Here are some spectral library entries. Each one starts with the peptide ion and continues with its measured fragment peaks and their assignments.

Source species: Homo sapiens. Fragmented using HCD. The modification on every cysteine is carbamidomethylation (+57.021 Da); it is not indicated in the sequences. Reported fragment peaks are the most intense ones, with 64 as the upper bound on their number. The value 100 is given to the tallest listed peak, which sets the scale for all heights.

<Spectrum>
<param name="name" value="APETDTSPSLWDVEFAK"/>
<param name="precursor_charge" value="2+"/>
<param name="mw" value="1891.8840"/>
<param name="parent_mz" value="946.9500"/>
<mz>227.10 141.10 169.10 443.18 365.22 129.10 199.11 298.14 1191.61 147.11 328.15 120.08 1192.60 599.28 593.33 218.15 708.35 894.43 102.06 310.14 494.26 159.09 1279.61 130.09 185.09 280.13 514.22 213.09 425.17 280.16 367.20 553.28 133.09 171.08 167.08 302.11 399.15 1278.64 183.11 175.12 1193.56 381.17 284.13 201.12 229.12 298.17 136.07 231.10 909.02 476.25 415.20 649.76 285.09 893.42 270.15 354.17 638.76 553.52 662.22 484.27 217.08 272.26 195.08 215.10</mz>
<height>100 87 78 65 55 51 49 48 46 44 43 41 37 36 35 34 29 27 27 25 25 24 22 21 21 20 13 12 12 11 11 11 11 11 11 10 10 10 10 9 9 9 8 8 8 8 8 7 7 7 7 7 7 7 7 7 7 7 7 6 6 6 6 6</height>
<ann>"internal-PE" "a2" "b2" "internal-PETD" "y3" "y1-H2O" "internal-PE-CO" "b3" "y10" "y1" "internal-PET" "immonium F" "" "internal-PSLWD" "y5" "y2" "y6" "y7" "immonium E" "internal-PET-H2O" "y4" "immonium W" "" "y1-NH3" "internal-SP" "b3-H2O" "b5" "internal-ET-H2O" "" "" "" "" "" "" "internal-SP-H2O" "internal-WD" "" "y11" "" "" "" "b4-H2O" "" "y2-NH3" "internal-VE" "" "" "internal-ET" "" "y4-H2O" "internal-LWD" "" "" "" "a3" "" "" "" "" "" "internal-TD" "" "" "internal-DV"</ann>
</Spectrum>
Certainty: 0.99

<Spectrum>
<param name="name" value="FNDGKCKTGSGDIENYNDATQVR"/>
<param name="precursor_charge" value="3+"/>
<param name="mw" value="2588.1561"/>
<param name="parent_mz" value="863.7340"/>
<mz>822.41 1209.55 428.14 1080.51 446.15 803.40 966.47 175.12 480.26 343.16 503.29 274.10 574.33 559.24 402.25 294.18 384.11 689.36 529.24 274.19 244.09 1192.53 260.09 315.17 579.33 313.11 965.39 1322.64 531.24 501.25 541.23 1063.48 246.11 670.27 256.09 676.31 1191.54 331.12 688.28 410.13 159.09 317.11 147.11 1220.52 513.23 243.13 484.22 306.16 129.10 694.36 875.89 201.12 648.31 1437.66 286.16 846.48 947.38 848.41 334.16 652.26 523.21 228.10 129.07 357.18</mz>
<height>100 27 25 23 21 18 12 12 10 9 9 9 8 8 8 8 7 7 7 7 6 6 5 5 5 5 5 5 4 3 3 3 3 3 3 3 3 3 3 3 3 3 3 2 2 2 2 2 2 2 2 1 1 1 1 1 1 1 1 1 1 1 1 1</height>
<ann>"" "y10" "" "y9" "" "y7" "y8" "y1" "" "" "y4" "" "y5" "" "y3" "" "" "y6" "" "y2" "" "y10-NH3" "internal-SGD" "" "" "" "" "y11" "" "" "" "y9-NH3" "internal-TGS" "" "" "" "y10-H2O" "" "" "" "" "internal-GSGD" "" "" "" "" "" "" "" "" "" "" "" "y12" "" "" "" "" "" "" "" "internal-TGS-H2O" "" "internal-IEN"</ann>
</Spectrum>
Certainty: 0.90

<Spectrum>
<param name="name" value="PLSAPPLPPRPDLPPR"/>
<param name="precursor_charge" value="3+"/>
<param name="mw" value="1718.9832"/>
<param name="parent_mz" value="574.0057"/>
<mz>676.40 755.43 482.31 183.15 136.08 211.15 249.16 1028.56 627.87 870.48 712.42 159.09 298.18 811.97 711.91 522.81 469.05 451.27 351.21 1039.64 369.22 430.24 280.17 721.40 668.39 742.46 558.34 667.88 277.16 520.33 371.00 120.08 487.06 175.12 568.00 712.89 1126.67 341.22 313.03 523.30 201.12 464.97 216.10 316.13 170.06 403.16 389.01 129.10 272.17 149.02 208.70 169.57 188.76 212.14 130.09 133.09 164.71 159.10 138.02 132.08</mz>
<height>100 96 64 49 34 28 27 23 23 19 18 18 18 18 17 14 14 14 14 12 11 11 11 10 10 6 6 6 6 5 4 4 4 4 4 4 4 4 4 3 3 3 3 3 3 3 3 2 2 2 2 2 2 2 2 2 2 2 2 1</height>
<ann>"b7" "y14++" "y4" "a2" "" "b2" "" "" "y11++" "" "y13++ isotope" "" "b3" "y15++" "y13++" "y9++" "" "" "b4-H2O" "" "b4" "" "b3-H2O" "" "" "" "" "b13-NH3++" "" "" "" "" "" "y1" "p-H2O+++" "" "" "a4" "" "" "internal-LS" "" "" "" "" "" "" "" "y2" "" "" "" "" "" "" "" "" "" "" ""</ann>
</Spectrum>
Certainty: 0.99

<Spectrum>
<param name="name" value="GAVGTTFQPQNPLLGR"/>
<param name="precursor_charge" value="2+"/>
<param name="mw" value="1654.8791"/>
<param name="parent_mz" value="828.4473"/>
<mz>894.52 1169.65 1022.58 555.36 232.14 1270.69 110.07 129.10 175.12 1428.77 345.23 120.08 469.24 669.41 1005.55 616.31 147.11 368.19 136.08 228.14 288.20 242.11 276.13 185.09 287.14 744.37 1371.75 897.52 666.25 451.23 598.30 517.24 341.18 285.16 736.36 101.07 389.18 386.20 240.14 183.11 913.98 551.29 272.17 447.76 238.18 269.13 726.36 797.46 503.19 340.16 126.06 1012.58 377.18 258.15 311.17 358.21 793.42 274.09 877.49 1417.82 159.08 634.33 370.17 130.09</mz>
<height>100 22 20 15 15 14 8 8 8 7 7 6 6 6 6 6 5 5 5 4 4 4 4 4 4 4 4 3 3 3 3 3 3 3 3 3 3 3 3 3 3 3 3 3 3 3 3 3 3 2 2 2 2 2 2 2 2 2 2 2 2 2 2 2</height>
<ann>"y8" "y10" "y9" "y5" "y2" "y11" "" "" "y1" "y13" "y3" "immonium F" "b6-H2O" "y6" "y9-NH3" "b7-H2O" "" "b5-H2O" "" "b3" "" "" "internal-FQ" "" "" "b8-H2O" "y12" "" "" "" "" "" "" "b4" "" "a2" "" "b5" "internal-VGT-H2O" "" "" "" "" "y8++" "" "" "" "y7" "" "internal-PQN" "" "" "internal-TFQ" "internal-VGT" "" "a5" "" "" "y8-NH3" "" "internal-GT" "b7" "" ""</ann>
</Spectrum>
Certainty: 0.99

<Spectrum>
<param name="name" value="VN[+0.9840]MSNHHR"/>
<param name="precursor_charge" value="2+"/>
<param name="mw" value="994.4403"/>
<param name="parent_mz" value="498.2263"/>
<mz>650.31 391.18 781.35 896.37 448.69 175.12 312.18 215.10 563.28 449.24 325.66 187.11 489.71 169.10 382.66 440.18 633.29 219.08 382.17 489.22 171.08 110.07 317.14 656.28 879.36 665.21 764.32 480.71 546.25 632.30 684.27 697.36 439.69 564.27 282.14 294.17 450.24 247.07 821.33 373.66 793.34 707.36 585.20 295.15 696.85 143.12 721.31 529.24 431.18 158.09 839.34 191.08 481.25 308.14 953.50 590.28 607.24 346.14 480.21 418.68 458.71 316.65 557.21 442.19</mz>
<height>100 85 71 66 61 57 55 40 33 31 25 25 22 19 18 17 16 16 15 12 10 10 9 9 9 9 8 8 8 7 7 5 4 4 4 4 4 4 4 4 3 3 3 3 3 3 3 3 3 3 3 3 3 3 3 3 2 2 2 2 2 2 2 2</height>
<ann>"y5" "y6++" "y6" "y7" "y7++" "y1" "y2" "b2" "y4" "" "y5++" "a2" "p-NH3++" "" "y6-NH3++" "y7-NH3++" "y5-NH3" "internal-MS" "y6-H2O++" "p-H2O++" "" "immonium H" "y5-NH3++" "a6" "y7-NH3" "" "y6-NH3" "" "y4-NH3" "y5-H2O" "b6" "" "y7-H2O++" "" "y4++" "y2-H2O" "" "internal-N[+0.9840]M" "b7" "" "a7" "" "" "y2-NH3" "" "" "" "" "" "y1-NH3" "" "internal-MS-CO" "" "" "" "" "" "b3" "" "" "" "y5-H2O++" "" ""</ann>
</Spectrum>
Certainty: 0.99